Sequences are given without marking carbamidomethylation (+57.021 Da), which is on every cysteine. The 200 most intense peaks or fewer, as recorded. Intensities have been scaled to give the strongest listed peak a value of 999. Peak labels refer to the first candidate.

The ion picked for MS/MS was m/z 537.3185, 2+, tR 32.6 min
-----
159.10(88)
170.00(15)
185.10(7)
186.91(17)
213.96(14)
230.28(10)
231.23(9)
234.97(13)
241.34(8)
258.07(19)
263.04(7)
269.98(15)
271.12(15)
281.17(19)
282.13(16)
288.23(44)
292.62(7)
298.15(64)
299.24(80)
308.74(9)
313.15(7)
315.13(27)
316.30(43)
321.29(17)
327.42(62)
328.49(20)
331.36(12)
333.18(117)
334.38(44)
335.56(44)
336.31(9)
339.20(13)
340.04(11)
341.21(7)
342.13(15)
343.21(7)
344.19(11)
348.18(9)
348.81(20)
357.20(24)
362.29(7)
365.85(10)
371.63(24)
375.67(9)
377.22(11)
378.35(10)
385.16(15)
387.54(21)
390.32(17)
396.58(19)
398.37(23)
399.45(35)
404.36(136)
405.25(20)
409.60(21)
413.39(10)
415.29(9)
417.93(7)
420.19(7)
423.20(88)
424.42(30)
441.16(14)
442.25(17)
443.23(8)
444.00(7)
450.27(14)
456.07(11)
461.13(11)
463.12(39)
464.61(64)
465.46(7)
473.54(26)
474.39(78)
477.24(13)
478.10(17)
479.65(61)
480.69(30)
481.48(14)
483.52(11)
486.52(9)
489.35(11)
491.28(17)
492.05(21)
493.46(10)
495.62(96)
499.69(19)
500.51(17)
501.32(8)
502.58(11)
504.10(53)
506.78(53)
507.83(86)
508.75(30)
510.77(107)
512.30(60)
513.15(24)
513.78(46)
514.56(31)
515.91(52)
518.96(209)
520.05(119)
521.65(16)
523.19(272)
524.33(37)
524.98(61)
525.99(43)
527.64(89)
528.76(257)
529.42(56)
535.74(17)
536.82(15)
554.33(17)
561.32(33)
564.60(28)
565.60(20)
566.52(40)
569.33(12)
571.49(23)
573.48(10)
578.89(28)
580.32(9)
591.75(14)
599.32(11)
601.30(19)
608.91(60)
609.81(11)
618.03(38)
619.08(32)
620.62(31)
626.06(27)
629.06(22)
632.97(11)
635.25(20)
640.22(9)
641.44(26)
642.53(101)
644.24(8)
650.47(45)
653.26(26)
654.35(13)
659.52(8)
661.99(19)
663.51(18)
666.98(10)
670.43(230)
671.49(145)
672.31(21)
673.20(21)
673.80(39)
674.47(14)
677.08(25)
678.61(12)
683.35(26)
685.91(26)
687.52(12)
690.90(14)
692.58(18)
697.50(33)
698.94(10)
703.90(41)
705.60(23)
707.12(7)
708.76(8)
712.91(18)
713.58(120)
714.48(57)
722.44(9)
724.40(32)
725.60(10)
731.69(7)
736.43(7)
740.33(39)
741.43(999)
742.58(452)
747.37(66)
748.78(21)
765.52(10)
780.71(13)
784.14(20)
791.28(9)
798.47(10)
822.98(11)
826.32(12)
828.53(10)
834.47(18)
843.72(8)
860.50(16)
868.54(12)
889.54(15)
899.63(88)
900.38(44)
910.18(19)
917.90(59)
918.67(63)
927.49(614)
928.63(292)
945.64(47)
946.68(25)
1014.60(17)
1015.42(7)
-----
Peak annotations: 159.10 = imm. W; 299.24 = a3; 315.13 = y2-H2O; 333.18 = y2; 404.36 = y3; 405.25 = y3 iso1; 523.19 = b5; 524.33 = b5 iso1; 670.43 = b6; 724.40 = b7-NH3; 725.60 = b7-NH3 iso1; 741.43 = b7; 742.58 = b7 iso1; 747.37 = y6; 927.49 = b8; 928.63 = b8 iso1
Assignment: RGIPVFAWK - 0.99
Modified residues: none; Theoretical neutral mass: 1072.6182 Da; Precursor mass error: +4.0 ppm; Intensity explained: 40%; Source protein: Adenosylhomocysteinase (Tb11.01.1350, Q383X0)

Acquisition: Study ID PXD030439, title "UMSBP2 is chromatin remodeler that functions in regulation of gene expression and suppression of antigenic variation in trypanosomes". Sample source (organism): Trypanosoma brucei. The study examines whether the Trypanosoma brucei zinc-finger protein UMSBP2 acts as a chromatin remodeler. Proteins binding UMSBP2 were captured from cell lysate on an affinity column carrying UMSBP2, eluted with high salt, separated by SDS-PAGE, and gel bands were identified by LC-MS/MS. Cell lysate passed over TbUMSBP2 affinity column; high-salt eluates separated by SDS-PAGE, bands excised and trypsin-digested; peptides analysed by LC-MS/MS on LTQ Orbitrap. Sample conditions: material: cell lysate; treatment: affinity pull-down with TbUMSBP2 bait; extract: high-salt eluate, SDS-PAGE gel band, tryptic digest. enzyme=trypsin. Spectra from LTQ Orbitrap, fragmentation method CID. Fragment tolerance: 0.5 m/z.